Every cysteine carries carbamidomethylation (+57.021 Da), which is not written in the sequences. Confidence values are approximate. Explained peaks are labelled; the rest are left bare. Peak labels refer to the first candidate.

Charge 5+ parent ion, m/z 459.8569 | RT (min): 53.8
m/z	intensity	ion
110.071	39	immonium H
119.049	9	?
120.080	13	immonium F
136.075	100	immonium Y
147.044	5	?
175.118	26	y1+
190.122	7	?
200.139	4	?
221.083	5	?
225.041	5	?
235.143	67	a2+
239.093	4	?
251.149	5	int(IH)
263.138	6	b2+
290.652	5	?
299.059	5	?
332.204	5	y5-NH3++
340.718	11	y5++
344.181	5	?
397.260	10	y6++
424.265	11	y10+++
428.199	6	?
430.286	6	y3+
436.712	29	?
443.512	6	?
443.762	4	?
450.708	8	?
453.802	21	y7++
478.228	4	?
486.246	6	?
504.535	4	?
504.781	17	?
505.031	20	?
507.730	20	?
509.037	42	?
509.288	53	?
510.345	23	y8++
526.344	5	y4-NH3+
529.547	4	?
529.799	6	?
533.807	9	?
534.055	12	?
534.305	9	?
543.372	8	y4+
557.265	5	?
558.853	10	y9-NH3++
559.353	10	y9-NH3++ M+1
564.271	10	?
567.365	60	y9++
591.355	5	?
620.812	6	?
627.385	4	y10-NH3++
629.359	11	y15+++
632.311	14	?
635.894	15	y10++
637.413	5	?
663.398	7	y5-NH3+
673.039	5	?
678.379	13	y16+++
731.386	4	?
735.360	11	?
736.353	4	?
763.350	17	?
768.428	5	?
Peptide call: YVFDRVNMHNLLIHLVRR 99%
PTMs: none
Monoisotopic mass: 2294.2582 Da
Mass error: -4.4 ppm
Bond coverage: 11 of 17
Source protein: Coiled-coil domain-containing protein 183 (CCDC183, Q5T5S1)
Position in protein: 99-116
Protein's organism: Homo sapiens
Precursor neutral mass: 2294.248 Da
Order not shown by the fragments: Y1-V2, D4-M8, V16-R17

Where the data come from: Organism: Homo sapiens. Protease for the digest: trypsin. Frag. method: HCD.